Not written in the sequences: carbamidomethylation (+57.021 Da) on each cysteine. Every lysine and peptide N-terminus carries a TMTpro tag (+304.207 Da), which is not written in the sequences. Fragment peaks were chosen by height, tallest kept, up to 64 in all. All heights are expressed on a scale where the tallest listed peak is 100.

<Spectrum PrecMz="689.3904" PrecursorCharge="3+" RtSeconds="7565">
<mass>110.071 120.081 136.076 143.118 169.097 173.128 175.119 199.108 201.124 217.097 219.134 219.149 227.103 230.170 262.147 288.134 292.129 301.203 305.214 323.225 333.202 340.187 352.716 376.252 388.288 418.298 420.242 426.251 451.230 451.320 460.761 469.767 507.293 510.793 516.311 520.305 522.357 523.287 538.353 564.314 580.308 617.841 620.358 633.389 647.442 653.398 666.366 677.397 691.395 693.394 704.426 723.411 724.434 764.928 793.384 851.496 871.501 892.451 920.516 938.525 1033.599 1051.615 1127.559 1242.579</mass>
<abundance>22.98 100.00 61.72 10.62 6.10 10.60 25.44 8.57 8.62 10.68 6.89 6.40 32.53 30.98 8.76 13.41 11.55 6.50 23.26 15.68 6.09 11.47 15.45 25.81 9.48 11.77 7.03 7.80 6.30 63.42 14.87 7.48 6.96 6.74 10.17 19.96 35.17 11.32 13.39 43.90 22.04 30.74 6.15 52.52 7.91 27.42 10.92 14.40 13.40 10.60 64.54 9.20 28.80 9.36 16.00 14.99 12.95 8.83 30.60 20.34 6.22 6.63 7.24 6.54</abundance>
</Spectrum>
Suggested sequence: SAGLAFSLYQAMAK, very strong
Formula: C82[13C]14H154N18[15N]4O25S
Calculated mass: 2065.1527 Da
Error: -1.6 ppm
Explained intensity: 50%
Cleavages seen: 10 of 13
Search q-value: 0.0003
Organism: Homo sapiens
Observed mass: 2065.149 Da
Residues whose order the peaks leave open: S1-G3, Y9-Q10
Labelled peaks:
120.08 immonium F
704.43 b5
451.32 y1
136.08 immonium Y
633.39 b4
522.36 y2
920.52 b7-H2O
724.43 y4
653.40 y3
305.21 tag ion
938.53 b7
520.31 b3
851.50 b6
292.13 int(YQ)
173.13 int(SL-CO)
764.93 y11-H2O++
201.12 int(SL)
1051.62 b8
1033.60 b8-H2O

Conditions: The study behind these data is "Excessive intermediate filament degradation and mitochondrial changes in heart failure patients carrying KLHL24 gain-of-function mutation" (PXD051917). The sample originates from Homo sapiens. The peptides come from proteins digested with trypsin. Note that the data were acquired on Orbitrap Exploris 480 with HCD fragmentation.